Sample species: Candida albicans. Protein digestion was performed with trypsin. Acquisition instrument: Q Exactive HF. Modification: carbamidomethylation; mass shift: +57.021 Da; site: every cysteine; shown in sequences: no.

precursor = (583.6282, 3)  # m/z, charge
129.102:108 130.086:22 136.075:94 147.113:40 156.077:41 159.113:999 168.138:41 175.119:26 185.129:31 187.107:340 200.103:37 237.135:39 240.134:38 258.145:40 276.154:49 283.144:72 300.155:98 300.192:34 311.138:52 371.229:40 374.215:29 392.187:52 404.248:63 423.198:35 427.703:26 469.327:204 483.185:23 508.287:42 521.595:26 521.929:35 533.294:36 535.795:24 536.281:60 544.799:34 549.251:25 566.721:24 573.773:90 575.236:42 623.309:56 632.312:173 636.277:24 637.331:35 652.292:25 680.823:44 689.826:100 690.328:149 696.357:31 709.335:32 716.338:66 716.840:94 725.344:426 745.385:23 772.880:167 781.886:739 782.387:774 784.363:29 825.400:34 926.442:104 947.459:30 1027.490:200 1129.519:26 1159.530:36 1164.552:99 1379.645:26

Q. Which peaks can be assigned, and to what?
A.
147.113  y1 +K
276.154  y2 +E
404.248  y3 +K
533.294  y4 +E
696.357  y5 +Y
825.400  y6 +E
926.442  y7 +T
1027.490  y8 +T
1164.552  y9 +H
632.312  y10++ +V
689.826  y11++ +D
725.344  y12++ +A
781.886  y13++ +I
521.595  y13+++
187.107  b2 +SV
300.192  b3 +I
371.229  b4 +A
129.102  y1-H2O
130.086  y1-NH3
258.145  y2-H2O
573.773  y9-H2O++
623.309  y10-H2O++
680.823  y11-H2O++
716.338  y12-H2O++
772.880  y13-H2O++
159.113  a2
185.129  internal IA
237.135  internal VH
300.155  internal IAD
423.198  internal ADVH
136.075  imm Y
521.929  y13+++ isotope
690.328  y11++ isotope
716.840  y12-H2O++ isotope
782.387  y13++ isotope

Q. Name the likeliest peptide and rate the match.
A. {"SVIADVHTTEYEKEK": 0.99}